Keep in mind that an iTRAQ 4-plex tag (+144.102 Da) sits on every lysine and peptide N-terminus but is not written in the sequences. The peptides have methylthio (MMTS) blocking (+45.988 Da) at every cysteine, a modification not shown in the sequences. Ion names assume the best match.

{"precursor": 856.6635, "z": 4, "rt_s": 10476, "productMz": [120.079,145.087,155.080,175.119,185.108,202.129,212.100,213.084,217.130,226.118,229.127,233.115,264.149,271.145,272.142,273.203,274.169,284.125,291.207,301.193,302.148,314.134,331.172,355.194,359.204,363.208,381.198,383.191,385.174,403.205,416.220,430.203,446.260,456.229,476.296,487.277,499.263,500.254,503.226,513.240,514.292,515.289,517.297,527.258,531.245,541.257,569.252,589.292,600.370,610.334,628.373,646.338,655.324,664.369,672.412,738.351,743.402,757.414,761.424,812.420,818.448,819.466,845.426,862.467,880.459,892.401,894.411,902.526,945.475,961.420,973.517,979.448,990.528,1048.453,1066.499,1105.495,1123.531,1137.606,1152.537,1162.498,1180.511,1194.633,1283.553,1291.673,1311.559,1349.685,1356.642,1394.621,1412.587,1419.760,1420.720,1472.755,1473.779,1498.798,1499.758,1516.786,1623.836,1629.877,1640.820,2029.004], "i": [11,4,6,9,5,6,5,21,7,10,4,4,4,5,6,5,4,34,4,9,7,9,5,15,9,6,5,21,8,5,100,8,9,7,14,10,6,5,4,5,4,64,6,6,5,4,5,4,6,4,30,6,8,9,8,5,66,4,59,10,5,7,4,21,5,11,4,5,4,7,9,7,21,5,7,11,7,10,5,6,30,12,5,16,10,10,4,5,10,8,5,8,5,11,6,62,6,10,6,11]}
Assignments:
- y1, 175.119
- y6, 664.369
- y7, 761.424
- y8, 862.467
- y9, 990.528
- y10, 1137.606
- y11, 1194.633
- y12, 1291.673
- y12++, 646.338
- y14, 1419.760
- y15, 1516.786
- y16, 1629.877
- b1, 202.129
- b3, 416.220
- b4, 515.289
- b5, 628.373
- b6, 743.402
- b7, 892.401
- b8, 979.448
- b11, 1180.511
- b12, 1311.559
- b13, 1412.587
- y9-NH3, 973.517
- y15-H2O, 1498.798
- y15-NH3, 1499.758
- b8-H2O, 961.420
- b9-H2O, 1048.453
- b10-H2O, 1105.495
- b11-H2O, 1162.498
- a2, 273.203
- a12, 1283.553
- int GP, 155.080
- int GPG, 212.100
- int PD, 213.084
- int PAG, 226.118
- int PDA, 284.125
- int PGF, 302.148
- int TPD, 314.134
- int PDAV, 383.191
- int PAGPGF, 527.258
- imm F, 120.079
Hits:
* GVDVIDCSSGGMTPDAVIPAGPGFQTPFASAIR	0.99
PTMs: only the fixed ones
Elemental formula: C146[13C]3H235N38[15N]O47S3
Precursor error: -5.3 ppm
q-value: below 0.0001
Order not shown by the fragments: V2-D3, S9-G11, P14-V17, A20-G21, F28-I32

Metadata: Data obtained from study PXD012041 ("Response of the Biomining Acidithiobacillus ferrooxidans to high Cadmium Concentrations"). The sample material stems from Acidithiobacillus ferrooxidans ATCC 53993. Sample details: strain: ATCC 53993; material: cells; itraq mix: control (114), adapted to 100 mM CdSO4 (115), 60 min shock in 75 mM CdSO4 (116). enzyme=trypsin. Measurements were performed with TripleTOF 5600 as the instrument.